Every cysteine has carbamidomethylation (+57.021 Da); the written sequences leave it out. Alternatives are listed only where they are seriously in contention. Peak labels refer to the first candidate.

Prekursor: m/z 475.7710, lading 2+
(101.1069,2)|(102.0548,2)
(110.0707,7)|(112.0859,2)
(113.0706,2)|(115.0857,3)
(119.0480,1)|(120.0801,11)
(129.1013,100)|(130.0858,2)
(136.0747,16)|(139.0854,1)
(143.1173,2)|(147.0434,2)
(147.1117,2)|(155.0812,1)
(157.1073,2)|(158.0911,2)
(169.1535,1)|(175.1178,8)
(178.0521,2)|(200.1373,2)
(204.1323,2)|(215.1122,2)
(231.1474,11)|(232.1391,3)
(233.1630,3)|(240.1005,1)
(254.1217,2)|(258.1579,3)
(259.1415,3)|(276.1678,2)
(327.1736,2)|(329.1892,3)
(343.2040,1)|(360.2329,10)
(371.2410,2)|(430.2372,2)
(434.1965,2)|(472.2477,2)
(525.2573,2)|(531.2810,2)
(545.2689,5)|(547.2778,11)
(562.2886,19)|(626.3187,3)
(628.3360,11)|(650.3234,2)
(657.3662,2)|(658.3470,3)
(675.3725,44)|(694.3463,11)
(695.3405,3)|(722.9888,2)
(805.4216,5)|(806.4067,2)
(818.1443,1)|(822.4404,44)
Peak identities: 129.1013: y1-H2O+ | 675.3725: y6+ | 822.4404: y7+ | 562.2886: y5+ | 120.0801: immonium F | 360.2329: y3+ | 545.2689: y5-NH3+ | 658.3470: y6-NH3+ | 258.1579: b2-H2O+ | 259.1415: b2-NH3+ | 276.1678: b2+ | 472.2477: internal-ISDR | 112.0859: immonium R-NH3 | 130.0858: y1-NH3+ | 657.3662: y6-H2O+ | 371.2410: b3-H2O+ | 101.1069: a1+ | 147.1117: y1+ | 204.1323: y2+ | 343.2040: y3-NH3+
Candidate peptides:
1) KFISDRGK (confidence 99%)
Mods: none | Molecular formula: C42H71N13O12 | Theoretical neutral mass: 949.5345 Da | Error: -7.4 ppm | Share of listed intensity explained: 65% | Bonds covered: 6 of 7 | Protein: Small ribosomal subunit protein bS18A (rpsR1, P66470) | Taxon: Streptomyces coelicolor | Stretches of unproven order: S4-D5

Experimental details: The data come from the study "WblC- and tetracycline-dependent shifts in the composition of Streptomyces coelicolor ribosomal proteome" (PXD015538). Sample organism: Streptomyces coelicolor A3(2). Experimental condition: strain: A3(2); material: 70S ribosome fraction; genotype: wild type; treatment: untreated. Digested with trypsin. Recorded with HCD fragmentation (instrument: Q Exactive).